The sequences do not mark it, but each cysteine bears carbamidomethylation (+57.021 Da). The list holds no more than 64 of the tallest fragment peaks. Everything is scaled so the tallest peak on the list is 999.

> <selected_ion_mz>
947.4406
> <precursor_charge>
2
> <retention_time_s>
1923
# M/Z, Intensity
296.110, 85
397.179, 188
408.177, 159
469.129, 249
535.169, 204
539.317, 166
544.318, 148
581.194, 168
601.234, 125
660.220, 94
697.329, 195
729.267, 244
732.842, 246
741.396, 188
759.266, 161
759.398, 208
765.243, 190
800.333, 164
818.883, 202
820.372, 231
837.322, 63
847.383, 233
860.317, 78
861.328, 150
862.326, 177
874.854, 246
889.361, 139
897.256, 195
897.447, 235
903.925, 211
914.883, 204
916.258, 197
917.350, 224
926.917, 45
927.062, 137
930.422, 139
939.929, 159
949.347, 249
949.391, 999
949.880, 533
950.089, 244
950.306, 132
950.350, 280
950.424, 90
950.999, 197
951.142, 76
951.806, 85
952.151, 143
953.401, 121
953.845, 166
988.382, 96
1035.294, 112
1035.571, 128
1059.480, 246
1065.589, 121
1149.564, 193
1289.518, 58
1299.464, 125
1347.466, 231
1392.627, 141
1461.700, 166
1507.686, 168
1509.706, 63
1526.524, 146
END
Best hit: SLGEDDQDKFSQLQQR
ID confidence: fairly high
Modified residues: none
Molecular formula: C78H124N24O31
Mass error: -10.4 ppm
Bond coverage: 7 of 15
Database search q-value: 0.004
Precursor neutral mass: 1892.867 Da
Cleavage: one end was not made by the enzyme
Residues whose order the peaks leave open: D5-D8, K9-F10, S11-Q12, L13-R16
Peak labels: y(4) 544.318 | y(6) 759.398 | y(12) 1507.686 | y(13)++ 818.883 | y(14)++ 847.383 | y(15)++ 903.925 | b(8) 860.317 | y(6)-H2O 741.396

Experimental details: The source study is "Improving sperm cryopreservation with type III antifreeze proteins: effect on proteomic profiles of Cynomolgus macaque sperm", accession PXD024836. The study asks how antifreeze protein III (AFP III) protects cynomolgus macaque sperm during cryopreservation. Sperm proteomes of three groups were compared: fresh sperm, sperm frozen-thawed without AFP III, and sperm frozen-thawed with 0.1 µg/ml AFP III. Sample details: organism: Macaca fascicularis; material: sperm. Cleavage enzyme: trypsin. Recorded on timsTOF Pro.